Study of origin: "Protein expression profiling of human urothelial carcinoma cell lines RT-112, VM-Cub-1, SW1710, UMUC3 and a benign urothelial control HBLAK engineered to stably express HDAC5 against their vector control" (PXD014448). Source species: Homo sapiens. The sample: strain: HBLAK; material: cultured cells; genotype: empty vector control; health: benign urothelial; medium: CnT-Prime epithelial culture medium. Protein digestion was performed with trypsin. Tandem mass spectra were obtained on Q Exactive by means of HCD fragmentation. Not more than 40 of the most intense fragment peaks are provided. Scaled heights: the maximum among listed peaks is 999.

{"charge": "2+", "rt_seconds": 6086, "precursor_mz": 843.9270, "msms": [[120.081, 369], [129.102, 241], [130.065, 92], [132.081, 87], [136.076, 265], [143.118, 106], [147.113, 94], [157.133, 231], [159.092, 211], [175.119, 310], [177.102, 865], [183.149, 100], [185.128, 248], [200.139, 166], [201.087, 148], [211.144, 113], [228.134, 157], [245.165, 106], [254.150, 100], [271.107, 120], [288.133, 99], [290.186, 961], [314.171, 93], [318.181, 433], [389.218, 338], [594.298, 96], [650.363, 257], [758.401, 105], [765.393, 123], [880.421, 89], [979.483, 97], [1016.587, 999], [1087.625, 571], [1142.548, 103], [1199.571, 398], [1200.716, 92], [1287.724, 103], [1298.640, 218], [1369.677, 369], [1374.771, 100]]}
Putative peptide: [Carbamidomethyl]-FIAVGYVDDTQFVR
Chance of being right: 60%
Assignments: y1 +R 175.119, y5 650.363, y6 +D 765.393, y7 +D 880.421, y8 +V 979.483, y9 +Y 1142.548, y10 +G 1199.571, y11 +V 1298.640, y12 +A 1369.677, b2 +[Carbamidomethyl]-FI 318.181, b3 +A 389.218, a1 177.102, a2 290.186, int(IA-28) 157.133, int(IA) 185.128, int(AVG) 228.134, immonium F 120.081, immonium Y 136.076